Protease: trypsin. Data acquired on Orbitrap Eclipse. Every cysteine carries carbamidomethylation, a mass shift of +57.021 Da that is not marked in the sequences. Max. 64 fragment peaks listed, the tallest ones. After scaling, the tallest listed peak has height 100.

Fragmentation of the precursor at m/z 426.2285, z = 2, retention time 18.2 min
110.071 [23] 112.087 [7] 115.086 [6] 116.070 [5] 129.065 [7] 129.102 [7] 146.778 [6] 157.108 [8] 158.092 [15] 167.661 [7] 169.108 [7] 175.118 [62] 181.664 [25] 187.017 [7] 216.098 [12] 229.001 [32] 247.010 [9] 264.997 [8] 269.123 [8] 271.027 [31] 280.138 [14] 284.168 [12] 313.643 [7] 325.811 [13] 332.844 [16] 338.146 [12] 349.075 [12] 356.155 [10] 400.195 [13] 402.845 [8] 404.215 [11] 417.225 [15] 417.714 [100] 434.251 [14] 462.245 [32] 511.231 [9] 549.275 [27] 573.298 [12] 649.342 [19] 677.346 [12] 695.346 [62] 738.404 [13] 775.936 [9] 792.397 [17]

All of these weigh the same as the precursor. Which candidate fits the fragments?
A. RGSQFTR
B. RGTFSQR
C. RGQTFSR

B - RGTFSQR. Count the b and y ions that match: 3 for A, 5 for B and 3 for C.

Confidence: 90%
Fragment annotation: 112.087 = immonium R-17; 157.108 = y1-18; 158.092 = y1-17; 175.118 = y1; 216.098 = internal-SQ; 417.225 = parent-18^2; 417.714 = parent-17^2; 434.251 = a4; 462.245 = b4; 549.275 = b5; 649.342 = a6; 677.346 = b6; 695.346 = y6